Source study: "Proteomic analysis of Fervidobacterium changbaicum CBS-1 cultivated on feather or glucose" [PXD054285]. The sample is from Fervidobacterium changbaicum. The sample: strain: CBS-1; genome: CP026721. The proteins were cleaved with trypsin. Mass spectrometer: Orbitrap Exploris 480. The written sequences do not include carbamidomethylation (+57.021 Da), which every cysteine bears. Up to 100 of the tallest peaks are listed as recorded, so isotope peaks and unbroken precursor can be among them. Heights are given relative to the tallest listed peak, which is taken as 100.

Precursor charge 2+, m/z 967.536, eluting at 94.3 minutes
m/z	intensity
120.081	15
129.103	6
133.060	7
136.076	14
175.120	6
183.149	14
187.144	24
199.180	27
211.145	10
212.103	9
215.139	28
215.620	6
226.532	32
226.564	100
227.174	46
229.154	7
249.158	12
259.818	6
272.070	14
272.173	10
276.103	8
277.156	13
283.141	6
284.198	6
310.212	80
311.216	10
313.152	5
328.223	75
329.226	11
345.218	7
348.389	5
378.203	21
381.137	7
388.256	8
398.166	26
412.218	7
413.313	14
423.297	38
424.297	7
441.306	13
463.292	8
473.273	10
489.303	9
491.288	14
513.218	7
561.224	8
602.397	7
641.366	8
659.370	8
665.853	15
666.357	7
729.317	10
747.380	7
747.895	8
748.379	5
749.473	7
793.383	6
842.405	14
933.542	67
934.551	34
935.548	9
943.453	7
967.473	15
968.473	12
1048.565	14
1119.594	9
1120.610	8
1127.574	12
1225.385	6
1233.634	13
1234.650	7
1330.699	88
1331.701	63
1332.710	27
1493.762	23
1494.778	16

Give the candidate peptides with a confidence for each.
1) IITIYPNADPSFITLAGK | 99%

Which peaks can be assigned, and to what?
388.256 (y4+); 489.303 (y5+); 933.542 (y9+); 1048.565 (y10+); 1119.594 (y11+); 1233.634 (y12+); 1330.699 (y13+); 665.853 (y13++); 1493.762 (y14+); 747.380 (y14++); 227.174 (b2+); 328.223 (b3+); 441.306 (b4+); 129.103 (y1-H2O+); 310.212 (b3-H2O+); 423.297 (b4-H2O+); 199.180 (a2+); 413.313 (a4+); 187.144 (int(IT-CO)); 212.103 (int(PN)); 215.139 (int(IT)); 249.158 (int(IY-CO)); 277.156 (int(IY)); 283.141 (int(PNA)); 378.203 (int(TIY)); 398.166 (int(PNAD)); 491.288 (int(ITIY)); 120.081 (imm. F); 136.076 (imm. Y); 311.216 (b3-H2O+ isotope); 329.226 (b3+ isotope); 424.297 (b4-H2O+ isotope); 666.357 (y13++ isotope); 934.551 (y9+ isotope); 935.548 (y9+ 2nd isotope); 1331.701 (y13+ isotope); 1332.710 (y13+ 2nd isotope); 1494.778 (y14+ isotope)